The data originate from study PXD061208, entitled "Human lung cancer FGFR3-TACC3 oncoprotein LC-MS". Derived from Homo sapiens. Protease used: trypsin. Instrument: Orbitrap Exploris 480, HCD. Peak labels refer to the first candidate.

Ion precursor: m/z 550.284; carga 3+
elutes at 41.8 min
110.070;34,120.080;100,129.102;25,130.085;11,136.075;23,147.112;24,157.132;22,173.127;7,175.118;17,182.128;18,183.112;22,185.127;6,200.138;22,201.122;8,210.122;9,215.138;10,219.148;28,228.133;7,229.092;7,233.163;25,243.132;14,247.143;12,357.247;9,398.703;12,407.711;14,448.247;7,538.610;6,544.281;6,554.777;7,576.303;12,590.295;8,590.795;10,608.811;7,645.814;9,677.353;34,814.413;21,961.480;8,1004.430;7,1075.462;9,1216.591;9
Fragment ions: 175.118 [y1 +R]; 448.247 [y4 +SSV]; 576.303 [y5 +Q]; 677.353 [y6 +T]; 814.413 [y7 +H]; 407.711 [y7 2+]; 961.480 [y8 +F]; 554.777 [y9 2+ +F]; 590.295 [y10 2+ +A]; 228.133 [b2 +QV]; 398.703 [y7-H2O 2+]; 645.814 [y11-H2O 2+]; 210.122 [b2-H2O]; 200.138 [a2]; 544.281 [parent-H2O 3+]; 215.138 [internal LE-CO]; 243.132 [internal LE]; 110.070 [imm(H)]; 120.080 [imm(F)]; 590.795 [y10 2+ M+1]
Suggested sequence: QVLEAFFHTQSSVR
How sure: 0.99
Theoretical neutral mass: 1647.8369 Da
Matched intensity: 56%
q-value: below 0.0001
Protein's organism: Homo sapiens
Neutral mass: 1647.830 Da
Order taken from the database: Q1-V2, L3-E4, S11-V13